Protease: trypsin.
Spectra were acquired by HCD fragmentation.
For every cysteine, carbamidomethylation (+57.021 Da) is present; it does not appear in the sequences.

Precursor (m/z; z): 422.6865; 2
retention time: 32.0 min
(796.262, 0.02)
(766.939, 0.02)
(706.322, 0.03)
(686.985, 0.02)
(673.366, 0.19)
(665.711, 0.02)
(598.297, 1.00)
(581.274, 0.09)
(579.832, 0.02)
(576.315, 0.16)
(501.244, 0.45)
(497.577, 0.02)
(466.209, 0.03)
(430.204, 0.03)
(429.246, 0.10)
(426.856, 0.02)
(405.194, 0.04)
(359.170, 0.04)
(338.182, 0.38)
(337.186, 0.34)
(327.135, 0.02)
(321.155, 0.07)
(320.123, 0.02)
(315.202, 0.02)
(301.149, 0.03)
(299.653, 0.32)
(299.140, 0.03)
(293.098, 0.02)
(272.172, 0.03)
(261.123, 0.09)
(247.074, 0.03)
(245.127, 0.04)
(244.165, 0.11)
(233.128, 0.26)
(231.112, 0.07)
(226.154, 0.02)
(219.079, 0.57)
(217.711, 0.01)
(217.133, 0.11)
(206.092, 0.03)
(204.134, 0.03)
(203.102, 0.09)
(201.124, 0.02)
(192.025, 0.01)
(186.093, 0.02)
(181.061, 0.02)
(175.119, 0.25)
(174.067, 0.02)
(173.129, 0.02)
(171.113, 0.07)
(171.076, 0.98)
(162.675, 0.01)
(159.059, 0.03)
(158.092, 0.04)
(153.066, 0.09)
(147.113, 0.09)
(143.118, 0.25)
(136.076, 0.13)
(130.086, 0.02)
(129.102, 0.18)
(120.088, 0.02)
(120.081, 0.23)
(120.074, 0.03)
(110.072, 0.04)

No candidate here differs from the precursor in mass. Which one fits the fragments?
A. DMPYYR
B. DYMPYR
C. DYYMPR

Answer: A
Totals of matched b and y ions: 6 for A, 2 for B and 2 for C.

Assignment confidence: high
Fragment matches:
  136.076 Imm-Y
  158.092 y1-NH3
  175.119 y1
  219.079 a2
  233.128 int. PY-CO
  247.074 b2
  261.123 int. PY
  299.140 int. YY-CO
  299.653 y4²⁺
  321.155 y2-NH3
  327.135 int. YY
  338.182 y2
  501.244 y3
  581.274 y4-NH3
  598.297 y4